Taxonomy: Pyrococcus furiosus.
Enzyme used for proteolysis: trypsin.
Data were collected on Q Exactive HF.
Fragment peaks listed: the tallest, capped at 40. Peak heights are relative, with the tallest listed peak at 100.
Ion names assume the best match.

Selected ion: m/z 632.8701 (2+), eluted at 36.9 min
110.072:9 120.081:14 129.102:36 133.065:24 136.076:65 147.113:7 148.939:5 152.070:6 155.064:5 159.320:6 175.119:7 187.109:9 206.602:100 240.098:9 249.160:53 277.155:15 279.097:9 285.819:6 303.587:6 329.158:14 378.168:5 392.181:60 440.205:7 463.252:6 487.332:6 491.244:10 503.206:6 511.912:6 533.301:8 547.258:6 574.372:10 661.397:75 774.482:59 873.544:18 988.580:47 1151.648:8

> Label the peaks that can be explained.
y1-H2O (129.102), imm. Y (136.076), y1 (147.113), a2 (249.160), b2 (277.155), YD internal (279.097), YDV internal (378.168), b3 (392.181), a4 (463.252), y4 (487.332), b4 (491.244), y5 (574.372), y6 (661.397), y7 (774.482), y8 (873.544), y9 (988.580), y10 (1151.648)

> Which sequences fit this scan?
IYDVLSSLARK
Match confidence: 0.99

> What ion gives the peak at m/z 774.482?
m/z 774.482: y7, the last 7 residues (LSSLARK), charge 1+.